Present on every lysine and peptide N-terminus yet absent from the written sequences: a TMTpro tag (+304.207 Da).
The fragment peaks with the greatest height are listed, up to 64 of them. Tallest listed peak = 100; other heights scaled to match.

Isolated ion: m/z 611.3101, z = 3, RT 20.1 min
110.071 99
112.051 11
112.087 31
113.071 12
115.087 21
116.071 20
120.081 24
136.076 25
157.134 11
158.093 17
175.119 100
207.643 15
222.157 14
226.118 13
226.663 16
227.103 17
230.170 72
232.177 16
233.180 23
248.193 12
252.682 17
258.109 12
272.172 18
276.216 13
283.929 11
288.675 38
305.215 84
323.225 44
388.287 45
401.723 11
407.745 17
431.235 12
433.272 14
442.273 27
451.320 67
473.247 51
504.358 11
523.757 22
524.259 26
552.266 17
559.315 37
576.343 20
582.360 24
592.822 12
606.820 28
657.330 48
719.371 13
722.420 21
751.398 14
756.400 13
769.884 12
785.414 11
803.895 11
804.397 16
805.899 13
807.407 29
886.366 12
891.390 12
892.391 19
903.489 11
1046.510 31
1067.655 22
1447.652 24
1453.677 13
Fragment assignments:
451.320 y1 +K
582.360 y2 +M
576.343 b2 +RD
288.675 b2 2+
401.723 b4 2+ +PE
1046.510 b6 +ED
523.757 b6 2+
552.266 b7 2+ +G
722.420 y4-CH4SO
559.315 b2-NH3
785.414 b4-NH3
112.087 immonium R-NH3
305.215 tag ion
524.259 b6 2+ M+1
Leading candidate: RDPEEDGM[Oxidation]MK, probability 0.98
PTMs: oxidation on M8
Calculated monoisotopic mass: 1830.9101 Da
Observed mass: 1830.908 Da

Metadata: This one is from Homo sapiens. Sample conditions: strain: LNCaP; material: nuclear lysate. The proteins were cleaved with trypsin. MS/MS on Orbitrap Exploris 480, fragmentation by HCD.